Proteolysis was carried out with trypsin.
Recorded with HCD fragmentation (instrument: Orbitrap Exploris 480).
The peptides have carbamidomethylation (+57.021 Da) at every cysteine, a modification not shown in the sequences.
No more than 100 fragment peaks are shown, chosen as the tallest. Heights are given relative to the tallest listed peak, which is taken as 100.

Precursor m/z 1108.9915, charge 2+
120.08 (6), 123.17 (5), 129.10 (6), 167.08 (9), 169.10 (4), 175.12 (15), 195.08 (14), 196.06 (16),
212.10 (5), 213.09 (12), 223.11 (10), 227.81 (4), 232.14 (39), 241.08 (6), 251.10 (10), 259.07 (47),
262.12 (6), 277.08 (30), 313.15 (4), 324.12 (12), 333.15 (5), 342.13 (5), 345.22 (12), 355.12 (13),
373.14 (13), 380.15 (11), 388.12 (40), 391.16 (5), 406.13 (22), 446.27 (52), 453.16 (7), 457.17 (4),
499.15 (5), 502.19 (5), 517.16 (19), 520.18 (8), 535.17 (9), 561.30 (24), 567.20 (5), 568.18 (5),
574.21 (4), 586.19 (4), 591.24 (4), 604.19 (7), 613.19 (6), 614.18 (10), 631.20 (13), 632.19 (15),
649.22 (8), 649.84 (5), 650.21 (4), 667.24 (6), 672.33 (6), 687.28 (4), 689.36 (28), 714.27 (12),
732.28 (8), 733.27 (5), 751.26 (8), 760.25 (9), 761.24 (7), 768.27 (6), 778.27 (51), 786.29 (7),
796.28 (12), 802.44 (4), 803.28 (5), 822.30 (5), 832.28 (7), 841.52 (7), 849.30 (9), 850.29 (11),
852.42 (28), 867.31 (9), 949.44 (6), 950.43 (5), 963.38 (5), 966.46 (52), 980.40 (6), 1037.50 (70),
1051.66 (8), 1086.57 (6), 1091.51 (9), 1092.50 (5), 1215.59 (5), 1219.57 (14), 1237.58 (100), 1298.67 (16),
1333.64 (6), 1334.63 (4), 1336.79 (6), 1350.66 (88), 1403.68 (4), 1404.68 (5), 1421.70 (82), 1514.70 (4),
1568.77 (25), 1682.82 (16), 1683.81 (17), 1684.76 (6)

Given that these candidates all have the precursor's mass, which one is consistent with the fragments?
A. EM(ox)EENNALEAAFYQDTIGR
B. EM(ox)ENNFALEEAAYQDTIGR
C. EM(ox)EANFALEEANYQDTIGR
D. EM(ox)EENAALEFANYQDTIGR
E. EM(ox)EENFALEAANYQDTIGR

Choice E (EM(ox)EENFALEAANYQDTIGR). Looking at matched b and y ions, we get 13 for A, 10 for B, 11 for C, 15 for D and 20 for E.

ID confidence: almost certain
Peak identities:
immonium F: 120.08
y1: 175.12
b2-CH4SO: 213.09
y2: 232.14
b2-H2O: 259.07
internal NF: 262.12
b2: 277.08
internal NFA: 333.15
b3-CH4SO: 342.13
y3: 345.22
internal EEN: 373.14
b3-H2O: 388.12
internal ENF: 391.16
b3: 406.13
y4: 446.27
b4-H2O: 517.16
b4: 535.17
y5: 561.30
b5-H2O: 631.20
b5-NH3: 632.19
y6-NH3: 672.33
y6: 689.36
b6-H2O: 778.27
b6: 796.28
b7-H2O: 849.30
b7-NH3: 850.29
y7: 852.42
b7: 867.31
y8-NH3: 949.44
b8-NH3: 963.38
y8: 966.46
b8: 980.40
y9: 1037.50
y10-NH3: 1091.51
y11-H2O: 1219.57
y11: 1237.58
y12-NH3: 1333.64
y12: 1350.66
y13-H2O: 1403.68
y13-NH3: 1404.68
y13: 1421.70
y14: 1568.77
y15: 1682.82